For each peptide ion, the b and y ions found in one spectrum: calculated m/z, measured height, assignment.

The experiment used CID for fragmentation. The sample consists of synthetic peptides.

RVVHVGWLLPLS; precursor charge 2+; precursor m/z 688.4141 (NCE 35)
219.134|2 (y2)
316.187|30 (y3)
324.701|2 (b6++)
355.245|3 (b3)
417.740|11 (b7++)
429.271|7 (y4)
474.282|20 (b8++)
492.304|5 (b4)
530.824|34 (b9++)
542.355|12 (y5)
579.351|16 (b10++)
591.373|13 (b5)
635.893|82 (b11++)
648.394|4 (b6)
785.456|2 (y7)
834.473|7 (b7)
884.524|2 (y8)
947.557|19 (b8)
1021.583|3 (y9)
1060.641|100 (b9)
1157.694|3 (b10)

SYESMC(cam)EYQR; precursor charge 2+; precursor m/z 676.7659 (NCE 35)
251.103|24 (b2)
303.178|15 (y2)
378.161|2 (y5++)
380.145|18 (b3)
443.681|3 (y6++)
466.241|32 (y3)
467.177|17 (b4)
487.197|2 (y7++)
551.718|41 (y8++)
595.283|30 (y4)
598.218|14 (b5)
633.250|5 (y9++)
755.314|100 (y5)
758.248|8 (b6)
886.355|32 (y6)
887.291|21 (b7)
973.387|88 (y7)
1050.354|8 (b8)
1102.429|44 (y8)
1178.413|15 (b9)

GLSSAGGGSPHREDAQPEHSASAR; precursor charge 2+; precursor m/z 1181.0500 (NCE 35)
473.235|1 (b6)
491.257|2 (y5)
628.316|20 (y6)
844.398|5 (y15++)
854.411|14 (y8)
887.914|1 (y16++)
908.422|3 (b11)
916.425|1 (y17++)
935.925|4 (b19++)
973.447|2 (y19++)
982.470|2 (y9)
1008.965|3 (y20++)
1053.507|100 (y10)
1058.476|1 (b22++)
1064.523|5 (b12)
1093.994|2 (b23++)
1095.997|2 (y22++)
1152.539|2 (y23++)
1168.534|9 (y11)
1193.566|4 (b13)
1297.577|4 (y12)
1308.593|78 (b14)
1379.630|4 (b15)
1507.688|12 (b16)
1733.784|14 (b18)

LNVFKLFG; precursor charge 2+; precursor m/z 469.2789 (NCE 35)
223.108|10 (y2)
228.134|96 (b2)
232.647|1 (y4++)
306.181|3 (y5++)
327.203|47 (b3)
336.192|11 (y3)
355.715|23 (y6++)
358.229|3 (b6++)
412.737|3 (y7++)
431.763|30 (b7++)
464.287|6 (y4)
602.366|3 (b5)
611.355|97 (y5)
710.424|100 (y6)
715.450|10 (b6)
824.466|7 (y7)
862.519|2 (b7)

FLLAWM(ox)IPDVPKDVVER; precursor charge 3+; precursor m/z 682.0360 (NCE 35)
261.160|12 (b2)
374.244|7 (b3)
421.740|5 (y7++)
445.281|6 (b4)
471.274|5 (y8++)
577.314|23 (y10++)
617.325|2 (y5)
631.360|7 (b5)
633.856|16 (y11++)
707.374|33 (y12++)
778.396|3 (b6)
800.414|79 (y13++)
835.932|71 (y14++)
842.473|3 (y7)
891.480|6 (b7)
892.474|100 (y15++)
949.016|1 (y16++)
1103.559|1 (b9)
1153.621|3 (y10)
1202.628|1 (b10)

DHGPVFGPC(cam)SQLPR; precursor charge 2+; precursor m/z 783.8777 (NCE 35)
253.093|17 (b2)
272.172|7 (y2)
310.115|10 (b3)
385.256|5 (y3)
429.219|3 (y7++)
506.236|12 (b5)
513.314|2 (y4)
531.263|6 (y9++)
600.346|7 (y5)
629.324|6 (y11++)
653.304|36 (b6)
657.835|46 (y12++)
710.326|13 (b7)
726.364|56 (y13++)
760.377|3 (y6)
857.430|33 (y7)
914.451|100 (y8)
967.409|2 (b9)
1054.441|2 (b10)
1061.520|55 (y9)
1160.588|4 (y10)
1182.500|4 (b11)
1257.641|35 (y11)
1295.584|12 (b12)
1314.662|55 (y12)
1392.636|1 (b13)

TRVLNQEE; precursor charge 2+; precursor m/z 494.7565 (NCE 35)
148.060|3 (y1)
258.156|7 (b2)
277.103|5 (y2)
357.224|10 (b3)
405.162|4 (y3)
421.230|100 (b7++)
444.233|3 (y7++)
470.309|23 (b4)
519.205|13 (y4)
584.352|11 (b5)
632.289|2 (y5)
712.410|14 (b6)
731.357|10 (y6)
841.453|21 (b7)

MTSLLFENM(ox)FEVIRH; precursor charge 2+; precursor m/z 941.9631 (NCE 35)
312.178|26 (y2)
425.262|30 (y3)
524.330|37 (y4)
546.296|11 (b5)
595.785|4 (y9++)
653.373|26 (y5)
669.319|15 (y10++)
693.364|15 (b6)
725.861|22 (y11++)
782.403|19 (y12++)
800.441|33 (y6)
822.407|15 (b7)
825.919|52 (y13++)
864.428|11 (b14++)
876.443|15 (y14++)
1061.520|67 (y8)
1083.485|11 (b9)
1190.562|63 (y9)
1230.553|4 (b10)
1337.631|100 (y10)
1359.596|11 (b11)
1450.715|19 (y11)
1458.664|11 (b12)
1571.748|11 (b13)
1727.849|48 (b14)

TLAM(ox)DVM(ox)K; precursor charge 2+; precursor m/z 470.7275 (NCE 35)
215.139|22 (b2)
286.176|3 (b3)
294.148|2 (y2)
363.662|11 (y6++)
393.217|2 (y3)
420.204|6 (y7++)
433.212|2 (b4)
508.244|4 (y4)
548.238|2 (b5)
647.307|1 (b6)
655.279|10 (y5)
726.316|100 (y6)
794.342|3 (b7)

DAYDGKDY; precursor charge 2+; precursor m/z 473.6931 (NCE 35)
182.081|11 (y1)
187.071|26 (b2)
297.108|5 (y2)
350.135|20 (b3)
380.661|53 (y6++)
383.156|6 (b7++)
416.180|7 (y7++)
425.203|5 (y3)
465.162|27 (b4)
482.225|26 (y4)
522.183|3 (b5)
597.251|80 (y5)
650.278|5 (b6)
760.315|100 (y6)
765.305|16 (b7)
831.352|2 (y7)